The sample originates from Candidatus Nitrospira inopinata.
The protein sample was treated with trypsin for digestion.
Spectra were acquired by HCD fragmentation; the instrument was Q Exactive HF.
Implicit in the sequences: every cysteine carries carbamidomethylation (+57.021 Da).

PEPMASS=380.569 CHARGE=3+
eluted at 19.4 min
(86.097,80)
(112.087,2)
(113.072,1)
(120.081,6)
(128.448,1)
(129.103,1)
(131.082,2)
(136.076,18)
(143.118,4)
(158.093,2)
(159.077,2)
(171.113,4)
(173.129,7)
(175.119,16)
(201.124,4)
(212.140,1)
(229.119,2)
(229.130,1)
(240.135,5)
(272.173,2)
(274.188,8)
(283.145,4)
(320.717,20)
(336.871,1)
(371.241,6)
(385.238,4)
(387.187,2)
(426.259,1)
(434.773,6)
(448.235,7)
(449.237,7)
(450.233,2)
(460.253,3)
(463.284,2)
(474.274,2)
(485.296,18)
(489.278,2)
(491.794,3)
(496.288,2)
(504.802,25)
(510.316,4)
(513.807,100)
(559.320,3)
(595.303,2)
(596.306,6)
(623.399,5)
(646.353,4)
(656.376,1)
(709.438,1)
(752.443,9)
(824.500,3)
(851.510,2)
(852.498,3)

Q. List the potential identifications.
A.
* IGTVEIRPVR: 0.99

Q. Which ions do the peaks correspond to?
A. 513.807 -> y(9)^2; 86.097 -> immonium L/I; 504.802 -> y(9)-H2O^2; 320.717 -> y(5)^2; 485.296 -> y(8)^2; 175.119 -> y(1); 274.188 -> y(2); 173.129 -> int TV-CO; 371.241 -> y(3); 434.773 -> y(7)^2; 623.399 -> y(5)-NH3; 171.113 -> b(2); 201.124 -> int TV; 510.316 -> y(4)-NH3; 143.118 -> a(2); 851.510 -> y(7)-NH3; 112.087 -> immonium R-NH3; 159.077 -> int GT; 496.288 -> int EIRP; 229.119 -> int VE; 131.082 -> int GT-CO; 158.093 -> y(1)-NH3; 387.187 -> int GTVE; 426.259 -> y(7)-NH3^2

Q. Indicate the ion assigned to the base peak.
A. The m/z 513.807 peak is y(9)^2, meaning the last 9 residues (GTVEIRPVR), charge 2+.

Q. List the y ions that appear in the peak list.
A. y1, y2, y3, y5, y7, y8 and y9.